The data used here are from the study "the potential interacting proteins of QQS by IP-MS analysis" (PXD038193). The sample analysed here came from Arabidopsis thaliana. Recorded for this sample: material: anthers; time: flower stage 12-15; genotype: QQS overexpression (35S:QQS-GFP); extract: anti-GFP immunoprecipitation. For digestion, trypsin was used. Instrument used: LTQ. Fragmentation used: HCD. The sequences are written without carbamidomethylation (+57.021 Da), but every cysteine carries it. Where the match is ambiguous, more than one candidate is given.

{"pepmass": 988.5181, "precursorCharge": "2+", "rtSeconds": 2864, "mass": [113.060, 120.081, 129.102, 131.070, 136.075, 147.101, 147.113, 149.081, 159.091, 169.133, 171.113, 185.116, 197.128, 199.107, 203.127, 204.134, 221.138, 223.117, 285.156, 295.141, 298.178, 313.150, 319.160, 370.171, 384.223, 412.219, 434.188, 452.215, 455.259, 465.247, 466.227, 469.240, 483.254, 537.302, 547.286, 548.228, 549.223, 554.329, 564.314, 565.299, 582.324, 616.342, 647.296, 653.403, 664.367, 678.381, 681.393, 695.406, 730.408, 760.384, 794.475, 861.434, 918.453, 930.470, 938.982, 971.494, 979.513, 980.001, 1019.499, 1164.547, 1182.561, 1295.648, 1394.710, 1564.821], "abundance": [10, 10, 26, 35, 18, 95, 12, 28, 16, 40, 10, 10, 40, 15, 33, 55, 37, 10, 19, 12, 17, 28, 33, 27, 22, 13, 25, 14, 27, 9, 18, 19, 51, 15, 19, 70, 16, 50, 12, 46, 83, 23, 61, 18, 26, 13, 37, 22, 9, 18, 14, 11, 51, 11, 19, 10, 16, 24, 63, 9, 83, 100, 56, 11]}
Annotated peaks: y1 147.113 | y2 204.134 | y3 319.160 | y4 434.188 | y5 548.228 | y6 647.296 | y7 760.384 | y8 861.434 | y9 918.453 | y10 1019.499 | y11 1182.561 | y12 1295.648 | y13 1394.710 | y15 1564.821 | y18²⁺ 938.982 | b2 197.128 | b3 298.178 | b4 412.219 | b5 469.240 | b6 582.324 | b7 681.393 | b8 794.475 | y1-H2O 129.102 | y11-H2O 1164.547 | y18-NH3²⁺ 930.470 | b5-NH3 452.215 | b6-H2O 564.314 | b6-NH3 565.299 | b7-NH3 664.367 | a2 169.133 | a4 384.223 | a6 554.329 | precursor-H2O²⁺ 979.513 | precursor-NH3²⁺ 980.001 | internal-GL 171.113 | internal-PT 199.107 | internal-NGL 285.156 | internal-PTN-H2O 295.141 | internal-PTN 313.150 | internal-PTNG 370.171 | internal-PTNGL 483.254 | imm. Y 136.075
Proposed peptide: VPTNGLVLYTGTIVNDDGK
Confidence: 0.99
Mods: none | Molecular formula: C87H142N22O30 | Calculated monoisotopic mass: 1975.0262 Da | Explained intensity: 74% | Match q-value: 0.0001 | Protein: Eukaryotic peptide chain release factor subunit 1-2 (ERF1-2, Q9LPV8) | Protein's organism: Arabidopsis thaliana | Precursor neutral mass: 1975.022 Da